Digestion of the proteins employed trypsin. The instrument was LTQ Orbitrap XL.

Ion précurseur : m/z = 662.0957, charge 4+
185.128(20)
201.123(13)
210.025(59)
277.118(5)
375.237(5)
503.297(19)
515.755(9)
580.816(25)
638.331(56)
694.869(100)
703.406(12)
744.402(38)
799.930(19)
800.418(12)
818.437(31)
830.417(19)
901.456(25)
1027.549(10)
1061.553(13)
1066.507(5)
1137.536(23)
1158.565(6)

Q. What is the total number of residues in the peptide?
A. Its length is 24 residues.

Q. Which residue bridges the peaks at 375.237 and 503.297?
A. The residue mass of glutamine (Q) is 128.059, which matches the gap of 128.060.

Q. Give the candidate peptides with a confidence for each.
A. {"VTLKDESGAEQVLDVDKDSLQLSR": 0.99}

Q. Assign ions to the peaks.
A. y12^2 = 694.869, y11^2 = 638.331, y13^2 = 744.402, y7 = 818.437, b9 = 901.456, y10^2 = 580.816, b8 = 830.417, y4 = 503.297, y14-NH3^2 = 799.930, y9 = 1061.553, b2 = 201.123, y6 = 703.406, y7-H2O = 800.418, b10^2 = 515.755, b11 = 1158.565, y3 = 375.237

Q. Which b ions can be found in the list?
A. b2, b8, b9, b10 and b11.

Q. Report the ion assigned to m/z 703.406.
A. m/z: 703.406 | Ion: y6 | Description: the last 6 residues (SLQLSR), charge 1+